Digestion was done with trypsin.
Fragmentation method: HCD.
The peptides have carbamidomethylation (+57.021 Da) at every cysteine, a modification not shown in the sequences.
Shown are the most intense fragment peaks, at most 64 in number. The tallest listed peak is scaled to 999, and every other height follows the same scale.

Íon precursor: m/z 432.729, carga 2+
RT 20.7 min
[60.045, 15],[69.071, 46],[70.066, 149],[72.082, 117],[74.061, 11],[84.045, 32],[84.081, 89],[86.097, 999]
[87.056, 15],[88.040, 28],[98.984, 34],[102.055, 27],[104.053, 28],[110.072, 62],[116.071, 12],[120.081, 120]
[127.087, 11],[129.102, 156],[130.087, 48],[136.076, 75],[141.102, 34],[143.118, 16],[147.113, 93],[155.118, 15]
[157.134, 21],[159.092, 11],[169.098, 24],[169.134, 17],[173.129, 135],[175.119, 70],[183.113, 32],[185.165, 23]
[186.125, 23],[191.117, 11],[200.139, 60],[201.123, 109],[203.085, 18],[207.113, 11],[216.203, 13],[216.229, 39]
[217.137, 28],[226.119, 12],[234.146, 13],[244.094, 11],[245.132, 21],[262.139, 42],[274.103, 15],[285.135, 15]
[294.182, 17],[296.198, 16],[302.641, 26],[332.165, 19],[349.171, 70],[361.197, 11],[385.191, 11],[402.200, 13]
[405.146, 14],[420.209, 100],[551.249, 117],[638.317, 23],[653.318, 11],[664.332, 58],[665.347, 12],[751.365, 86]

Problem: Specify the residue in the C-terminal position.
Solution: It is lysine (K).

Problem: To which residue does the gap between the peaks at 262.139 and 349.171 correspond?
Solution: The match is serine (S): gap 87.032, residue mass 87.032.

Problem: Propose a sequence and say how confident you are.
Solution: ISIMASDK
Estimated probability: 99%
Lower-ranked matches: -

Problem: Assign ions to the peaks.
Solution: {"147.11": "y1 +K", "262.14": "y2 +D", "349.17": "y3 +S", "420.21": "y4 +A", "551.25": "y5 +M", "664.33": "y6 +I", "751.37": "y7 +S", "201.12": "b2 +IS", "129.10": "y1-H2O", "130.09": "y1-NH3", "402.20": "y4-H2O", "183.11": "b2-H2O", "296.20": "b3-H2O", "173.13": "a2", "203.09": "internal MA", "217.14": "internal IM-CO", "245.13": "internal IM", "274.10": "internal ASD", "332.17": "internal SIM", "405.15": "internal MASD", "60.05": "imm(S)", "84.08": "imm(K-NH3)", "86.10": "imm(L/I)", "88.04": "imm(D)", "104.05": "imm(M)"}

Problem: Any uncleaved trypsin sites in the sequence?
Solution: There are none.

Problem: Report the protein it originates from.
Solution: histone deacetylase (EmuJ_001102300, A0A087WLN3), residues 406 to 413 (not unique: other genes encoding it, 1).

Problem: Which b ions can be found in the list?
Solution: b2.

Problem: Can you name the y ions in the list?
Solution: y1, y2, y3, y4, y5, y6 and y7.